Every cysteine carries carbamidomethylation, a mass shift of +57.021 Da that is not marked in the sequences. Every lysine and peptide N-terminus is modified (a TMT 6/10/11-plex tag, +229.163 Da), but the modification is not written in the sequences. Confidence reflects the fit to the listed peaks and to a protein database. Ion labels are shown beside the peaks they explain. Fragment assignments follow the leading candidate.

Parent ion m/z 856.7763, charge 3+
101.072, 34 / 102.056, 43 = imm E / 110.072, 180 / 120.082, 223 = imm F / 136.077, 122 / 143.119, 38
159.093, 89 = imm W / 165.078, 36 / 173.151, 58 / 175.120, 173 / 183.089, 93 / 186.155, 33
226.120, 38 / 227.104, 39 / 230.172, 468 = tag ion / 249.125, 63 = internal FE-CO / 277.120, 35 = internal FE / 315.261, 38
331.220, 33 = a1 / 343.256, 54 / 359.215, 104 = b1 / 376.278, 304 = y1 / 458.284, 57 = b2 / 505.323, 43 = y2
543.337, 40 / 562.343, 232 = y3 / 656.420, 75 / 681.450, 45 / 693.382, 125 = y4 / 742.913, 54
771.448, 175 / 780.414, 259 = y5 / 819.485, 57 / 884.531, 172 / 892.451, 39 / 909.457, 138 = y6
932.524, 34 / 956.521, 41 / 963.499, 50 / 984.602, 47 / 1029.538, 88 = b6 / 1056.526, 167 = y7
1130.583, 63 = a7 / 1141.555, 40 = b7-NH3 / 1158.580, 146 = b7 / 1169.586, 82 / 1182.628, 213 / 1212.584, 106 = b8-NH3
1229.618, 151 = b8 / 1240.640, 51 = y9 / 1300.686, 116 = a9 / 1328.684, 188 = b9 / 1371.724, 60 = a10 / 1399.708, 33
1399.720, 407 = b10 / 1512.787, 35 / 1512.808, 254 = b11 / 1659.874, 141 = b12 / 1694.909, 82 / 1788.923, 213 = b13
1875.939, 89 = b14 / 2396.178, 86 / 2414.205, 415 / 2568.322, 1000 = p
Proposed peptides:
#1 EVWNRDEAVALFESMGEK [99%]
Mass error: -1.0 ppm | Intensity explained: 67% | Backbone bonds with an ion: 14 of 17 | Species: Cupriavidus necator | Precursor neutral mass: 2567.307 Da | Stretches of unproven order: W3-D6

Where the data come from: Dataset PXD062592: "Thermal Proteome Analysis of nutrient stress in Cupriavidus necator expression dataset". Taxon: Cupriavidus necator H16. Recorded for this sample: strain: H16; material: cells. Proteins were proteolysed with trypsin. The data come from Q Exactive. The peak lists were processed by MaxQuant, which moves fragments of known charge to their 1+ m/z.